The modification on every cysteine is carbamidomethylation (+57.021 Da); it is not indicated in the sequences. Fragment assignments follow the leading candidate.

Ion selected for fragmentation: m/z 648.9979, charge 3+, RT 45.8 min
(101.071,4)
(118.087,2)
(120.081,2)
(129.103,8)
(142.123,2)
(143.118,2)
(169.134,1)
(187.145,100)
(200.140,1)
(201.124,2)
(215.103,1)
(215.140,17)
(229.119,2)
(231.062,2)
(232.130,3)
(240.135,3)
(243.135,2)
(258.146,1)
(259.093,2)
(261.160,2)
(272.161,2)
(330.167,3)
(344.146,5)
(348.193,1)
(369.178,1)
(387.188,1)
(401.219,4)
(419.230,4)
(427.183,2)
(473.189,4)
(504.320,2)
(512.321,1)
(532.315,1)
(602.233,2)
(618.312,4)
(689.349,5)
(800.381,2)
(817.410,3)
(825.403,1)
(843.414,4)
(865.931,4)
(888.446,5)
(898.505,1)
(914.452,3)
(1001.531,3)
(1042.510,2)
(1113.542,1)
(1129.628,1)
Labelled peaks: {"101.071": "imm(Q)", "118.087": "y1", "187.145": "a2", "200.140": "int. AK", "201.124": "int. ID-28", "215.103": "y2-17", "215.140": "b2", "229.119": "int. ID", "231.062": "int. DD", "232.130": "y2", "240.135": "int. EK-18", "243.135": "int. LE", "258.146": "int. EK", "259.093": "int. EE", "330.167": "b3", "344.146": "y3-17", "369.178": "int. EEK-18", "387.188": "int. EEK", "427.183": "b4-18", "473.189": "y4-17", "618.312": "y5", "689.349": "y6", "800.381": "y7-17", "817.410": "y7", "865.931": "y15^2+", "888.446": "y8", "914.452": "b16^2+", "1001.531": "y9", "1129.628": "y10"}
Possible identities:
1) TIDDLEEKLAQAKEENV - confident
Mods: none
Elemental formula: C82H137N21O33
Share of listed intensity explained: 81%
Bond coverage: 10 of 16
Protein: Tropomyosin alpha-4 chain (TPM4, P67936)
Location: 216-232
Order not shown by the fragments: T1-I2, D4-E7, K13-E15

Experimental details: The sample was prepared from Homo sapiens. Recorded for this sample: clinical group: histologically normal; time: adult; material: B cells; extract: basic reversed-phase peptide fractionation; method: basic reversed-phase fractionation, LTQ Orbitrap Velos; fraction: 19. The spectra were recorded with HCD fragmentation.